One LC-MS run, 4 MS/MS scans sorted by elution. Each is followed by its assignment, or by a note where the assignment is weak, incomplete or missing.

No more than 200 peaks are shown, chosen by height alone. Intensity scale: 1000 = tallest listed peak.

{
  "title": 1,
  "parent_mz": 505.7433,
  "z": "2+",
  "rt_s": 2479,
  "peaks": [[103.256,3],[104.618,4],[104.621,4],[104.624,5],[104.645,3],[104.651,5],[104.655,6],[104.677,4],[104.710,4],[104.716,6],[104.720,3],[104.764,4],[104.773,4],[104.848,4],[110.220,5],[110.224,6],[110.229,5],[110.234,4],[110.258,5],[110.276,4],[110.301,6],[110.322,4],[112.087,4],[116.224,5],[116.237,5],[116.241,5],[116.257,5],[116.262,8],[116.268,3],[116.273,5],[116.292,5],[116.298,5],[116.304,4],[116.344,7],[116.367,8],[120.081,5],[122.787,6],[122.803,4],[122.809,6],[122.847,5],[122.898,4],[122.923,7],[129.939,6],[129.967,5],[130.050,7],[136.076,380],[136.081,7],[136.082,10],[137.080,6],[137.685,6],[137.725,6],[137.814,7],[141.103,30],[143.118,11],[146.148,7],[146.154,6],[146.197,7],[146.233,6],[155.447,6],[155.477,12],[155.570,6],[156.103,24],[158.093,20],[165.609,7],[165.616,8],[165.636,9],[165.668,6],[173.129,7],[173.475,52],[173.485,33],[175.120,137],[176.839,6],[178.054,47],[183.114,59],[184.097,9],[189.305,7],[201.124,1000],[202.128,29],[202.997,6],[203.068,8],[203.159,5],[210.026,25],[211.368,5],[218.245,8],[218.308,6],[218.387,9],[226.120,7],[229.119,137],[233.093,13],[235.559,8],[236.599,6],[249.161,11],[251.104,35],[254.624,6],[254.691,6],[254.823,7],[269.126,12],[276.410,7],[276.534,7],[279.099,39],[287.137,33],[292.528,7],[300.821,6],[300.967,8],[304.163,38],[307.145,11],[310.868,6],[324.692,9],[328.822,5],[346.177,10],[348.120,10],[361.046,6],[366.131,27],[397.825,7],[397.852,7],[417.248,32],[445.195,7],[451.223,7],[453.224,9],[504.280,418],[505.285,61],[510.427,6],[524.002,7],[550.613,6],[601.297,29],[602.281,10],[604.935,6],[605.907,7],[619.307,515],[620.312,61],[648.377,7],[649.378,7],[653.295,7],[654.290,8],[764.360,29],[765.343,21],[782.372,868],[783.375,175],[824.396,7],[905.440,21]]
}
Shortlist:
* DLYDSIER: highly likely, 90%
Modifications: none | Protein's organism: Nitratidesulfovibrio vulgaris | Order taken from the database: D1-L2, D4-S5
Interpreted peaks:
  112.087 R-NH3 immonium
  136.076 Y immonium
  137.080 Y immonium 13C
  158.093 y1-NH3
  175.120 y1
  201.124 a2
  202.128 a2 13C
  203.068 internal-DS
  229.119 b2
  251.104 internal-YD-CO
  279.099 internal-YD
  287.137 y2-NH3
  304.163 y2
  348.120 internal-YDS-H2O
  366.131 internal-YDS
  417.248 y3
  445.195 internal-DSIE
  601.297 y5-H2O
  602.281 y5-NH3
  619.307 y5
  620.312 y5 13C
  764.360 y6-H2O
  765.343 y6-NH3
  782.372 y6
  783.375 y6 13C

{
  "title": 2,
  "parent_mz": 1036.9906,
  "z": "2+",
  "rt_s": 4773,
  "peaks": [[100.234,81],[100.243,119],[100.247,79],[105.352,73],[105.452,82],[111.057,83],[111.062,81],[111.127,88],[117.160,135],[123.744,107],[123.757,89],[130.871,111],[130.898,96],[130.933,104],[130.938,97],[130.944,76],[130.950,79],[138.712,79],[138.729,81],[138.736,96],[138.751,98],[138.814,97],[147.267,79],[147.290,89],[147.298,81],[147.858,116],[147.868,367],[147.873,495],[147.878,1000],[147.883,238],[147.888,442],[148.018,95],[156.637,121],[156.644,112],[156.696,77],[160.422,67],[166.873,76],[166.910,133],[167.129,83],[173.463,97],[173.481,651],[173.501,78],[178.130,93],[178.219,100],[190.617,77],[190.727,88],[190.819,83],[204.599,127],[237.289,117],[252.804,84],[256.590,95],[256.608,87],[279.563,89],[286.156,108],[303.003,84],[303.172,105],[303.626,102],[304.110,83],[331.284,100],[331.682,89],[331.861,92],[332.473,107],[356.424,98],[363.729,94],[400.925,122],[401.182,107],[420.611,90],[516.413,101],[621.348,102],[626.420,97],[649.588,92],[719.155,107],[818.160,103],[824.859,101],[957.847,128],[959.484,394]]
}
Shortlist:
* VWDLEDGALDPATEEVGTR: less likely, 35%
* something unlisted: more likely than not, 65%
Interpreted peaks:
  286.156 b2
  401.182 b3
  959.484 y9

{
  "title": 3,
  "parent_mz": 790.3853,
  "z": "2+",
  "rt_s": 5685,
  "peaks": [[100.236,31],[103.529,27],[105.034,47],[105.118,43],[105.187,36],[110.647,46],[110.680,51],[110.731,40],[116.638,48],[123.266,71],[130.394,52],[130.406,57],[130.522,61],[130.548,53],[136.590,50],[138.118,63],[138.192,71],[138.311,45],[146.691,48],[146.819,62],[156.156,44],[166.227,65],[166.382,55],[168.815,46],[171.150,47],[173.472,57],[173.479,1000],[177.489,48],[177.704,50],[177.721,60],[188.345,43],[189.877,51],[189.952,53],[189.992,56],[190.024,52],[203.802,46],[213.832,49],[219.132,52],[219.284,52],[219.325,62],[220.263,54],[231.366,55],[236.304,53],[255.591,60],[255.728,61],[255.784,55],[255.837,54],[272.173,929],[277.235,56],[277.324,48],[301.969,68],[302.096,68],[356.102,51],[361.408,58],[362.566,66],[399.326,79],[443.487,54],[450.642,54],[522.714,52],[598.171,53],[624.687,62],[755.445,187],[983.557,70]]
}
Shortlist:
* GTMFC[+57.0215]DIGLVVDPR: about even, 60%
* something unlisted: about even, 40%
Interpreted peaks:
  272.173 y2
  755.445 y7
  983.557 y9

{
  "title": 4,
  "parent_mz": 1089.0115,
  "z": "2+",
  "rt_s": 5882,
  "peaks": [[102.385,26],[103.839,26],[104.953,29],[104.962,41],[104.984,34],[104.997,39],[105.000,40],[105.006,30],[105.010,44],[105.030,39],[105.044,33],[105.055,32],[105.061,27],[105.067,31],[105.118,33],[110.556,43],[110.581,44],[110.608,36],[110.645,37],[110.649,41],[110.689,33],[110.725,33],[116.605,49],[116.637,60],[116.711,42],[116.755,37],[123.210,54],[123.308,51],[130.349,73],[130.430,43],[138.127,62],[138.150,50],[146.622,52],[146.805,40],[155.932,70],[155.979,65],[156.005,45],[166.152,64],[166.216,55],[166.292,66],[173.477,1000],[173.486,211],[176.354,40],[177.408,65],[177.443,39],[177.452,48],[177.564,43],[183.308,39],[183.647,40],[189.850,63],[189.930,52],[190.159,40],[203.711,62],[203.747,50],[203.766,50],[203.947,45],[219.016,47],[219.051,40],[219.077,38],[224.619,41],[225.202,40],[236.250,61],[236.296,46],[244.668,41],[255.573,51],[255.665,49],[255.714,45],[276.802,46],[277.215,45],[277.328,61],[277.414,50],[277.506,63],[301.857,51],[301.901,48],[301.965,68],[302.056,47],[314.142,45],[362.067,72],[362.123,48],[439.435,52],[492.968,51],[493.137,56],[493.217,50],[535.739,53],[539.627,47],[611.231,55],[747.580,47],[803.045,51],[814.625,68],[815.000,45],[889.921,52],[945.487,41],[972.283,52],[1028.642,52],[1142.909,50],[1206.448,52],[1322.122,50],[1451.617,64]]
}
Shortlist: no peptide assigned

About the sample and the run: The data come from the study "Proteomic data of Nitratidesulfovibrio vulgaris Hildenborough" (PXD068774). Organism of origin: Nitratidesulfovibrio vulgaris str. Hildenborough. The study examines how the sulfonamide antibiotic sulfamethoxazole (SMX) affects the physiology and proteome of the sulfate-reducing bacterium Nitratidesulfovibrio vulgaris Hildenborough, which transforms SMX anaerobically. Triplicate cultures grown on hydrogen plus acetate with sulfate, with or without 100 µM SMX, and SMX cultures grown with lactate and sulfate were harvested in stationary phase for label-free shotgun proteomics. Sample conditions: strain: Hildenborough DSM 644; material: whole cell pellet; treatment: no sulfamethoxazole; dose: 0 µM; medium: hydrogen, acetate, sulfate; time: day 31, late stationary phase; extract: tryptic digest of crude extract. Proteolysis: trypsin. Fragment spectra were generated by HCD and measured on Orbitrap Fusion.